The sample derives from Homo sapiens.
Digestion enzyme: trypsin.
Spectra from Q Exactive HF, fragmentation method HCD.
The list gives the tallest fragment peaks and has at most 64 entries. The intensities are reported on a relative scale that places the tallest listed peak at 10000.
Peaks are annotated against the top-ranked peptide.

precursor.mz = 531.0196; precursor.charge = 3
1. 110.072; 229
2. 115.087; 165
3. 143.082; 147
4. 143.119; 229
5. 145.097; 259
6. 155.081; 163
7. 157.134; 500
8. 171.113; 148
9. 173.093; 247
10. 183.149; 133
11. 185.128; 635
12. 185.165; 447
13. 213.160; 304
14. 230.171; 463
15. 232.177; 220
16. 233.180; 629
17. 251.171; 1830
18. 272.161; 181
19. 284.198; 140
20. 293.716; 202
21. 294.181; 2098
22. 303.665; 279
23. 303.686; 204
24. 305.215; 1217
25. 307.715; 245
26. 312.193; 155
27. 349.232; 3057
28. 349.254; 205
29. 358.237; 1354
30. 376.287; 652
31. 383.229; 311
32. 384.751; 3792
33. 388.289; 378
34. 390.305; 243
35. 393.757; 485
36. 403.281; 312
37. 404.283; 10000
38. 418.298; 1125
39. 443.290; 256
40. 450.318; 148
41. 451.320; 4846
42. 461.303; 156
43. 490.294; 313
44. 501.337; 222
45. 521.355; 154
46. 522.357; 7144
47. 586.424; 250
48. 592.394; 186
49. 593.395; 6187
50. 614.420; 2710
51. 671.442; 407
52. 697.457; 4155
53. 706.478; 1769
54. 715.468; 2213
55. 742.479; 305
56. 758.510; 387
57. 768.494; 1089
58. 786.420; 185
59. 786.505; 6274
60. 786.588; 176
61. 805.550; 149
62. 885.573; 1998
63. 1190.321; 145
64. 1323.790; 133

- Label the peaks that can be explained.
  404.283 b1+ | 522.357 y2+ | 786.505 b5+ | 593.395 y3+ | 451.320 y1+ | 697.457 b4-H2O+ | 614.420 b3+ | 715.468 b4+ | 294.181 int(PIT-H2O) | 885.573 b6+ | 706.478 y4+ | 305.215 whole tag | 768.494 b5-H2O+ | 376.287 a1+ | 185.128 int(IA) | 157.134 int(IA-CO) | 185.165 int(VI-CO) | 758.510 a5+ | 403.281 y5++ | 383.229 int(PITA) | 213.160 int(VI) | 145.097 int(TA-CO) | 586.424 a3+ | 173.093 int(TA) | 143.119 int(AV-CO) | 501.337 b2+ | 272.161 int(TAV) | 115.087 int(AA-CO) | 155.081 int(TA-H2O) | 312.193 int(PIT) | 805.550 y5+ | 171.113 int(AV) | 143.082 int(AA) | 284.198 int(AVI)

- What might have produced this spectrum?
    [+304.2071]-VPITAVIAAK[+304.2071] 99%

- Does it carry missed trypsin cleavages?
  No missed cleavages.